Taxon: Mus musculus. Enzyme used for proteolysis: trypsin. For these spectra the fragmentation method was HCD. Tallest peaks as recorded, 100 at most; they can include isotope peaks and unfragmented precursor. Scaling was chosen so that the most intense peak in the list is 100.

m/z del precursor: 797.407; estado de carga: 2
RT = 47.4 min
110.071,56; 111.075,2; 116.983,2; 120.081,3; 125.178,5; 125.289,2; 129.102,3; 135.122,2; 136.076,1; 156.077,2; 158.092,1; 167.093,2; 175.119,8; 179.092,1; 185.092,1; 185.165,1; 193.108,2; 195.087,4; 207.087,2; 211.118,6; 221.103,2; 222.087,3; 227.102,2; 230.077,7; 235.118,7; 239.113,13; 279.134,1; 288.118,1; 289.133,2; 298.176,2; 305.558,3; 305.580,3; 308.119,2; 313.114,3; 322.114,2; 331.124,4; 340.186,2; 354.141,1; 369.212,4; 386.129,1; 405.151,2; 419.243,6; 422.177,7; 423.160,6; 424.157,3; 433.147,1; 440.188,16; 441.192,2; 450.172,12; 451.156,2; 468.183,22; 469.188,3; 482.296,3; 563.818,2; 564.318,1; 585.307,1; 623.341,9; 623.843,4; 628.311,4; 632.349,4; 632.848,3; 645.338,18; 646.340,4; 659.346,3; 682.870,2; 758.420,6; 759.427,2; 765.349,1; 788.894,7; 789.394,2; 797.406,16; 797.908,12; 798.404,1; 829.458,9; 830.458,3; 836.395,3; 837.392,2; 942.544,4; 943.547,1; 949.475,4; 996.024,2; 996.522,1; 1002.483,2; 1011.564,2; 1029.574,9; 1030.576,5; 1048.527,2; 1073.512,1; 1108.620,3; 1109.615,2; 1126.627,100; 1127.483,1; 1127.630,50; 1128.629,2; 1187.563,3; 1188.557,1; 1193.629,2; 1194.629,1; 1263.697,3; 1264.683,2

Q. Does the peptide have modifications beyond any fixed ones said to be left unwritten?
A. No, none.

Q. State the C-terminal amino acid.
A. That is arginine (R).

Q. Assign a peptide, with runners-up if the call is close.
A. NDTHPSLAIPELMR
Estimated confidence: secure, 99%

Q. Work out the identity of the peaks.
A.
ion	m/z
imm(H)	110.071
imm(H) 13C	111.075
y_1-NH3+	158.092
y_1+	175.119
int(PS)	185.092
int(TH-CO)	211.118
int(TH-H2O)	221.103
int(PE)	227.102
b_2+	230.077
int(HP)	235.118
int(TH)	239.113
y_2-NH3+	289.133
int(PSL)	298.176
b_3-H2O+	313.114
b_3+	331.124
int(IPE)	340.186
int(DTH)	354.141
int(PSLA)	369.212
y_3+	419.243
a_4+	440.188
a_4+ 13C	441.192
b_4-H2O+	450.172
b_4-NH3+	451.156
b_4+	468.183
b_4+ 13C	469.188
int(PSLAI)	482.296
y_10++	563.818
y_10++ 13C	564.318
y_11-H2O++	623.341
y_11-H2O++ 13C	623.843
y_5-NH3+	628.311
y_11++	632.349
y_11++ 13C	632.848
y_5+	645.338
y_5+ 13C	646.340
y_12++	682.870
y_6+	758.420
y_6+ 13C	759.427
b_7+	765.349
precursor-NH3++	788.894
precursor-NH3++ 13C	789.394
precursor++	797.406
precursor++ 13C	797.908
precursor++ 13C2	798.404
y_7+	829.458
y_7+ 13C	830.458
b_8+	836.395
b_8+ 13C	837.392
y_8+	942.544
y_8+ 13C	943.547
b_9+	949.475
y_9-H2O+	1011.564
y_9+	1029.574
y_9+ 13C	1030.576
y_10-H2O+	1108.620
y_10-H2O+ 13C	1109.615
y_10+	1126.627
y_10+ 13C	1127.630
y_10+ 13C2	1128.629
y_11+	1263.697

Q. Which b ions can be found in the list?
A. b2, b3, b4, b7, b8 and b9.